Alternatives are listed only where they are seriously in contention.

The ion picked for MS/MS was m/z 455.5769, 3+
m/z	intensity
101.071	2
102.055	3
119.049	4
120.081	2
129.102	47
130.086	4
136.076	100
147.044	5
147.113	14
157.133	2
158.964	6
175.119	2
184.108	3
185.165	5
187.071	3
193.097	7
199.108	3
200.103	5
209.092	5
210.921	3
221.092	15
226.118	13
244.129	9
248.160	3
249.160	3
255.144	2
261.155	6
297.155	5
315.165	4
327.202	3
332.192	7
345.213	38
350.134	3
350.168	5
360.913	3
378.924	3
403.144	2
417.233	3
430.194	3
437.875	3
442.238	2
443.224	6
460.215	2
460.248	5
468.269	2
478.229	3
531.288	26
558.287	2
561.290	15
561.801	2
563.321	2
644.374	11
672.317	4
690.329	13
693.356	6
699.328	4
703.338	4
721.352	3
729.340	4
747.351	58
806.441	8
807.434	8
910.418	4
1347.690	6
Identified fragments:
- y1, 147.11
- y2, 261.16
- y3, 332.19
- y4, 460.25
- y5, 531.29
- y6, 644.37
- y7, 807.43
- y8^2, 468.27
- y11^3, 417.23
- b2, 244.13
- b3, 315.17
- b4, 430.19
- b5, 558.29
- b6, 721.35
- y1-H2O, 129.10
- y1-NH3, 130.09
- y4-H2O, 442.24
- y4-NH3, 443.22
- b2-H2O, 226.12
- b3-H2O, 297.16
- b6-H2O, 703.34
- a6, 693.36
- AD internal, 187.07
- AQ internal, 200.10
- ADKY internal, 478.23
- immonium Q, 101.07
- immonium Y, 136.08
Matches:
1) DKADKYIAQANK, probability 99%
Elemental formula: C59H97N17O20; Error: -0.5 ppm; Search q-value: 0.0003; Protein's organism: Nitrososphaera viennensis; Measured neutral mass: 1363.709 Da

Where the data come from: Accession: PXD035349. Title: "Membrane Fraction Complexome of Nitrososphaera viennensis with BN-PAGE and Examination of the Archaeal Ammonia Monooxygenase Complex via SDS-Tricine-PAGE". Sampled organism(s): Nitrososphaera viennensis EN76. The study characterises the membrane protein complexes of the ammonia-oxidizing archaeon Nitrososphaera viennensis to determine the subunit composition of the ammonia monooxygenase (AMO) complex. Membrane proteins from bioreactor-grown cells were separated by blue native PAGE, and gel bands were analysed by proteomics. The main AMO band was further resolved by SDS-Tricine-PAGE, and an AmoC band was digested with trypsin, chymotrypsin or GluC to distinguish AmoC homologs. Sample details: strain: EN76; material: membrane fraction; medium: freshwater medium with ammonium chloride and pyruvate; setting: continuous bioreactor culture; extract: n-dodecyl-beta-D-maltoside solubilised membrane proteins, gel bands. The digest was prepared with trypsin. What were the spectra measured on? Q Exactive HF. Note that fragments of known charge are reported as if singly charged.